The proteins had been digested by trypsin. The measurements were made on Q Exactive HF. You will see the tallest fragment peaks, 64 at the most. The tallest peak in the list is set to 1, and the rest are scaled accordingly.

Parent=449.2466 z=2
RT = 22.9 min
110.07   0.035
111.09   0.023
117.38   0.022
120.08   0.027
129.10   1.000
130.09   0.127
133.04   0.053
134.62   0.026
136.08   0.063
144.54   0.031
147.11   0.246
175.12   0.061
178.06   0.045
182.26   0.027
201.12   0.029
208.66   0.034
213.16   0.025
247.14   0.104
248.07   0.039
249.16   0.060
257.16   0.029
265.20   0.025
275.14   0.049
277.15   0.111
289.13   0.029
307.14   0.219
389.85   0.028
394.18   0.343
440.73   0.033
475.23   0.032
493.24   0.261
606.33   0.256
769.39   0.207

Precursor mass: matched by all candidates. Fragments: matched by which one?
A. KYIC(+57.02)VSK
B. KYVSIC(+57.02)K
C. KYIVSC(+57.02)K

Pick C, KYIVSC(+57.02)K. b and y ion matches: 4 for A, 4 for B and 6 for C.

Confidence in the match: confident, 99%
Annotation: 147.11 is y1 +K, 307.14 is y2 +C(+57.02), 394.18 is y3 +S, 493.24 is y4 +V, 606.33 is y5 +I, 769.39 is y6 +Y, 129.10 is y1-18, 130.09 is y1-17, 289.13 is y2-18, 475.23 is y4-18, 275.14 is b2-17, 440.73 is parent-17^2+, 248.07 is internal-SC(+57.02), 249.16 is internal-YI-28, 277.15 is internal-YI, 133.04 is C(cam) immonium, 136.08 is Y immonium